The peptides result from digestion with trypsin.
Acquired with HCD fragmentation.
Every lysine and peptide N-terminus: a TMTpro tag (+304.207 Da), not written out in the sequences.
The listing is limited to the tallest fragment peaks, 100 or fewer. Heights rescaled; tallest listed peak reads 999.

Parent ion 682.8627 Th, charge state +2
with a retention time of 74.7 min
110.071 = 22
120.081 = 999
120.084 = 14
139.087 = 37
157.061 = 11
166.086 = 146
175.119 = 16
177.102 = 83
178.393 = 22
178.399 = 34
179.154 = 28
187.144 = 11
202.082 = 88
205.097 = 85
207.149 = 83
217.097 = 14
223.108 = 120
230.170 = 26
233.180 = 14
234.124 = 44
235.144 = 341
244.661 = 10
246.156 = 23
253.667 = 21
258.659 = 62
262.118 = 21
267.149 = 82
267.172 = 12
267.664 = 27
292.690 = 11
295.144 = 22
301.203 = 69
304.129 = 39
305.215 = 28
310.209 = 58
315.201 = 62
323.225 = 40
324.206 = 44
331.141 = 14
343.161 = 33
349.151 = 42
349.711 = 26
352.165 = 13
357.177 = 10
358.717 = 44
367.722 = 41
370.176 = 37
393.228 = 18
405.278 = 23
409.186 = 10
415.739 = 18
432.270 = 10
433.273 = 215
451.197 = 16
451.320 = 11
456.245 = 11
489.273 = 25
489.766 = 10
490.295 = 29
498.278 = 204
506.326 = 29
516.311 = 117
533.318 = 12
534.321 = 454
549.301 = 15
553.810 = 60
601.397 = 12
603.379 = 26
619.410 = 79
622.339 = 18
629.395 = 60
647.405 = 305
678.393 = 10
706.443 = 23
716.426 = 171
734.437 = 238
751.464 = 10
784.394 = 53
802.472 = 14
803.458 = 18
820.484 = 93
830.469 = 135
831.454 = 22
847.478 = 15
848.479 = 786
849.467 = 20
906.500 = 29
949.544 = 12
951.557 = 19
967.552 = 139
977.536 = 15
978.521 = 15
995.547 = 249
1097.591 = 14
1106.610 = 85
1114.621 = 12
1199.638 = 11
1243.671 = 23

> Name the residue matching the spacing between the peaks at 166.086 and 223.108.
The gap comes to 57.022. The residue that fits is glycine (G), residue mass 57.021.

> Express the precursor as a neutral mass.
Evaluating 2 × (m/z − 1.00728) gives 1363.711 Da.

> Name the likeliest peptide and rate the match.
QTISNFFGF, 99%

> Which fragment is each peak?
* 120.081 = immonium F
* 166.086 = y1
* 202.082 = internal SN
* 205.097 = y2-H2O
* 223.108 = y2
* 234.124 = internal NF-CO
* 262.118 = internal NF
* 267.149 = internal FF-CO
* 295.144 = internal FF
* 305.215 = whole tag
* 331.141 = internal SNF-H2O
* 349.151 = internal SNF
* 352.165 = y3-H2O
* 370.176 = y3
* 405.278 = a1
* 409.186 = internal NFF
* 433.273 = b1
* 506.326 = a2
* 516.311 = b2-H2O
* 534.321 = b2
* 619.410 = a3
* 629.395 = b3-H2O
* 647.405 = b3
* 706.443 = a4
* 716.426 = b4-H2O
* 734.437 = b4
* 820.484 = a5
* 830.469 = b5-H2O
* 831.454 = b5-NH3
* 848.479 = b5
* 967.552 = a6
* 977.536 = b6-H2O
* 978.521 = b6-NH3
* 995.547 = b6
* 1199.638 = b8